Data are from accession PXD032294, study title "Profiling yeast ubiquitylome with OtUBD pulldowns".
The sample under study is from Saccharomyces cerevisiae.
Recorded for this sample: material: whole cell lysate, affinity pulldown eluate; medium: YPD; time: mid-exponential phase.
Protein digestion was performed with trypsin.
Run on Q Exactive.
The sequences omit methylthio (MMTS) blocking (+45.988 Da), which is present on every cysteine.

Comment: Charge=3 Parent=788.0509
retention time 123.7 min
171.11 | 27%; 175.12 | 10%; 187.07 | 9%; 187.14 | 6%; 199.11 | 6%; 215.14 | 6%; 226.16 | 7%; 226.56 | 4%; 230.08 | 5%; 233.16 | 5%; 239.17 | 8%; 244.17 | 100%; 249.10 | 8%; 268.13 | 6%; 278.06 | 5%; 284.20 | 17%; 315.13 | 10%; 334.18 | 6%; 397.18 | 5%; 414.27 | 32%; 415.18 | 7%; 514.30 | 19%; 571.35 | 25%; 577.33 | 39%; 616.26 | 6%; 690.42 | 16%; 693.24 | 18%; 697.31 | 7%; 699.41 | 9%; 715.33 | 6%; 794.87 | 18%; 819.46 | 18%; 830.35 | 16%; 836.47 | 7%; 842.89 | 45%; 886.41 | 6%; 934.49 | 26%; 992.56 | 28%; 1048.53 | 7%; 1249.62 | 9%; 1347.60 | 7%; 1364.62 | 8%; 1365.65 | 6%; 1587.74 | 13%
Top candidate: GLLPTSEGGSVDSNNDEIYGLPK
Match probability: 99%
Other possibilities: nothing close
Modifications: none | Cleavages seen: 11 of 22 | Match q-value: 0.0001 | From protein: Heme-responsive zinc finger transcription factor HAP1 (HAP1, P0CE41) | Position in protein: 892-914 | Protein's organism: Saccharomyces cerevisiae
Fragment matches:
- b2, 171.11
- int(EG), 187.07
- int(PT), 199.11
- y2-H2O, 226.16
- int(ND), 230.08
- y2, 244.17
- b3, 284.20
- int(IYG), 334.18
- y4, 414.27
- int(PTSE), 415.18
- y5, 577.33
- y6, 690.42
- y7, 819.46
- y8, 934.49
- y9, 1048.53
- y11, 1249.62
- y12-NH3, 1347.60
- y12, 1364.62